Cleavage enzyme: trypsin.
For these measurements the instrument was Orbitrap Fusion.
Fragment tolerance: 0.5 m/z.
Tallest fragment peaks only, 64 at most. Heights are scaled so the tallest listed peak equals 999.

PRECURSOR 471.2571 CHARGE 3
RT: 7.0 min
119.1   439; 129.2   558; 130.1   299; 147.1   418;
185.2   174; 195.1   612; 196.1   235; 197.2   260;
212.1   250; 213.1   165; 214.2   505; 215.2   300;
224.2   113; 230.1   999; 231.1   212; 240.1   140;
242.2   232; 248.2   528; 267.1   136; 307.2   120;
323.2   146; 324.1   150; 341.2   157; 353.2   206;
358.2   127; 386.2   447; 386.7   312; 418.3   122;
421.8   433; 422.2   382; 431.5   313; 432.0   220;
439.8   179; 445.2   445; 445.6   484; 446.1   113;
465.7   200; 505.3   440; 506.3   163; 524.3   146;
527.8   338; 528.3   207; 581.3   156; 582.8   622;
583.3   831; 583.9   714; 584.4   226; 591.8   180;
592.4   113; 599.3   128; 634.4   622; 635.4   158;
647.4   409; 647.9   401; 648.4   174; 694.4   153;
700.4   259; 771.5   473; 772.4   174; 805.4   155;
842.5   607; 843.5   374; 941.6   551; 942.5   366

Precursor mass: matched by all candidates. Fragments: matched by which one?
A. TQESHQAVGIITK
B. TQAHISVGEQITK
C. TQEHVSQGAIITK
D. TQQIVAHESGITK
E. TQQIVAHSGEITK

(D)
How many b and y ions match? 8 for A, 6 for B, 7 for C, 15 for D and 13 for E.

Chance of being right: 99%
Interpreted peaks: 129.2 is y1-18 | 147.1 is y1 | 212.1 is b2-18 | 230.1 is b2 | 248.2 is y2 | 341.2 is b3-17 | 358.2 is b3 | 386.2 is y7^2 | 418.3 is y4 | 421.8 is y8^2 | 505.3 is y5 | 506.3 is y5 iso1 | 527.8 is y10^2 | 582.8 is b11^2 | 591.8 is y11^2 | 634.4 is y6 | 635.4 is y6 iso1 | 771.5 is y7 | 772.4 is y7 iso1 | 842.5 is y8 | 843.5 is y8 iso1 | 941.6 is y9 | 942.5 is y9 iso1